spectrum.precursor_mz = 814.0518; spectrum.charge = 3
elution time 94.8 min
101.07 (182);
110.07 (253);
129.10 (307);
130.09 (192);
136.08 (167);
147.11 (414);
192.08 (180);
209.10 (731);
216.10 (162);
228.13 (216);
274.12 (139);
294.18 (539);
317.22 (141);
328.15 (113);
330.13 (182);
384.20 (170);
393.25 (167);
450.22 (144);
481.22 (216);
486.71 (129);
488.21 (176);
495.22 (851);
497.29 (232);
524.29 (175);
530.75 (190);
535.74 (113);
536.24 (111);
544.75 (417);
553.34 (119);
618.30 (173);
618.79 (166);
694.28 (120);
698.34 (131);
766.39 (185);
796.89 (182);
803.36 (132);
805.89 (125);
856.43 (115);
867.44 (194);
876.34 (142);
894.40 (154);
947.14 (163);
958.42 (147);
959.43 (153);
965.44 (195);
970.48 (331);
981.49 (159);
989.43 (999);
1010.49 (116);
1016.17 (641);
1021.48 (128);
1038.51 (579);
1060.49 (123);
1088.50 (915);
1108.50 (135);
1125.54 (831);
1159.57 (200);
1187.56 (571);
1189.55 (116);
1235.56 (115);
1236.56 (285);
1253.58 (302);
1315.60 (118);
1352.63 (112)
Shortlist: {"IC[Carbamidomethyl]C[Carbamidomethyl]RVNGEVVQSGNTNQMVFK": "high"}
Formula: C100H166N32O33S3
Calculated mass: 2439.1457 Da
Matched intensity: 61%
From protein: Oxaloacetate tautomerase FAHD2A, mitochondrial (FAHD2A, Q96GK7)
Position in protein: 235-255
Taxon: Homo sapiens
Order not shown by the fragments: I1-C2, C3-N6, G7-E8, N16-Q17
Interpreted peaks:
101.07 (182) immonium Q;
110.07 (253) unassigned;
129.10 (307) y1-H2O;
130.09 (192) y1-NH3;
136.08 (167) unassigned;
147.11 (414) y1;
192.08 (180) unassigned;
209.10 (731) unassigned;
216.10 (162) internal QS;
228.13 (216) internal VQ;
274.12 (139) b2;
294.18 (539) y2;
317.22 (141) unassigned;
328.15 (113) unassigned;
330.13 (182) unassigned;
384.20 (170) unassigned;
393.25 (167) y3;
450.22 (144) unassigned;
481.22 (216) unassigned;
486.71 (129) b8-NH3++;
488.21 (176) unassigned;
495.22 (851) b8++;
497.29 (232) unassigned;
524.29 (175) y4;
530.75 (190) unassigned;
535.74 (113) b9-H2O++;
536.24 (111) b9-NH3++;
544.75 (417) b9++;
553.34 (119) unassigned;
618.30 (173) y11-H2O++;
618.79 (166) y11-NH3++;
694.28 (120) unassigned;
698.34 (131) unassigned;
766.39 (185) y6;
796.89 (182) unassigned;
803.36 (132) b6;
805.89 (125) unassigned;
856.43 (115) unassigned;
867.44 (194) y7;
876.34 (142) unassigned;
894.40 (154) unassigned;
947.14 (163) unassigned;
958.42 (147) unassigned;
959.43 (153) unassigned;
965.44 (195) unassigned;
970.48 (331) unassigned;
981.49 (159) y8;
989.43 (999) b8;
1010.49 (116) unassigned;
1016.17 (641) unassigned;
1021.48 (128) y9-NH3;
1038.51 (579) y9;
1060.49 (123) unassigned;
1088.50 (915) b9;
1108.50 (135) y10-NH3;
1125.54 (831) y10;
1159.57 (200) a10;
1187.56 (571) b10;
1189.55 (116) unassigned;
1235.56 (115) unassigned;
1236.56 (285) y11-NH3;
1253.58 (302) y11;
1315.60 (118) unassigned;
1352.63 (112) unassigned

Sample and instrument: The sample material stems from Homo sapiens. Conditions of this sample: material: brain; extract: sarkosyl-insoluble fraction; method: label-free LC-MS/MS, Q Exactive Plus. For digestion, trypsin was used. These are HCD spectra.